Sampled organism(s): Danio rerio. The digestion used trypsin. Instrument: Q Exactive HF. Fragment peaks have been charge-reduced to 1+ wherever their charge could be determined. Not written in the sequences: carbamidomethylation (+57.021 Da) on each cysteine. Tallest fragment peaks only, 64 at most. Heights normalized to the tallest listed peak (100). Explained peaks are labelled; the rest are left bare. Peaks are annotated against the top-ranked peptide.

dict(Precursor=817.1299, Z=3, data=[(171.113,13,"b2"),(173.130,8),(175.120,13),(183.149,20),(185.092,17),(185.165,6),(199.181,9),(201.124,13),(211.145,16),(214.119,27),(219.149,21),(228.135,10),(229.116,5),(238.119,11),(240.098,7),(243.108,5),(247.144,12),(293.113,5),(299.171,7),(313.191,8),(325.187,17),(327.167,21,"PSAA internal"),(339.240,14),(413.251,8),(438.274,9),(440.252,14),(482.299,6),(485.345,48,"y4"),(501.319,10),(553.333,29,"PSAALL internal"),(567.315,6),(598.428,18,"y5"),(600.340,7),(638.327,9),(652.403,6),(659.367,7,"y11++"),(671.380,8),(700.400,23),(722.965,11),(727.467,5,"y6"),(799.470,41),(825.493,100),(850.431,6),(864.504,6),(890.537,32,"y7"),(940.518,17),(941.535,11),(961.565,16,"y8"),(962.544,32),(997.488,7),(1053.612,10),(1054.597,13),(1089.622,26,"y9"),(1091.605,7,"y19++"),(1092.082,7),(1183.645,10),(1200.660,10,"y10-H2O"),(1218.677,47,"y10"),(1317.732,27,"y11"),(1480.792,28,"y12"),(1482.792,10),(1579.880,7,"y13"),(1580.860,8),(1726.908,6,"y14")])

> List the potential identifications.
* AVPSAALLFVYVEQAYELPLKK: 0.99